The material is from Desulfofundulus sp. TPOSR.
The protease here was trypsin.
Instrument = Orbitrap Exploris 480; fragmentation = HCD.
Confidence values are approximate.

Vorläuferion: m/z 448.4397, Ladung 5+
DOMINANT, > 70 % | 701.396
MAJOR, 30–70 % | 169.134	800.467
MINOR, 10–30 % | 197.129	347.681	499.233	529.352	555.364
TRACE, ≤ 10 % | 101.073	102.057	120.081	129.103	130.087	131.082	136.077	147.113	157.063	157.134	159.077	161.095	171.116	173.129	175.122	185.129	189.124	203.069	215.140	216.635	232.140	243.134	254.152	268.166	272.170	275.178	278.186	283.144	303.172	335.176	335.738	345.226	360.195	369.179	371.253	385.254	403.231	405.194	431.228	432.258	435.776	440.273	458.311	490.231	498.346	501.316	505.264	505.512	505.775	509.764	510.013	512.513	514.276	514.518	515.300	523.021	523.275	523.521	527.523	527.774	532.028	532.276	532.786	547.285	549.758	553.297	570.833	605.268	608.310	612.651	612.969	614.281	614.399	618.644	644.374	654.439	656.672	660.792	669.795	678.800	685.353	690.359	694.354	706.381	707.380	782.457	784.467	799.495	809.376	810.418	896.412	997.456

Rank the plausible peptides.
1) IASIKKQIEETTSDFDREK [0.99]

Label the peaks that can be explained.
101.073 is imm(Q) | 102.057 is imm(E) | 120.081 is imm(F) | 129.103 is y1-H2O | 130.087 is y1-NH3 | 147.113 is y1 | 157.134 is a2 | 185.129 is b2 | 216.635 is y3^2+ | 254.152 is b3-H2O | 347.681 is y5^2+ | 385.254 is b7^2+ | 405.194 is y6^2+ | 432.258 is y3 | 490.231 is y8-H2O^2+ | 499.233 is y8^2+ | 547.285 is y4 | 549.758 is y9^2+ | 570.833 is b10^2+ | 605.268 is y10-H2O^2+ | 614.281 is y10^2+ | 618.644 is y15^3+ | 669.795 is y11-H2O^2+ | 678.800 is y11^2+ | 685.353 is y17^3+ | 694.354 is y5 | 809.376 is y6 | 896.412 is y7 | 997.456 is y8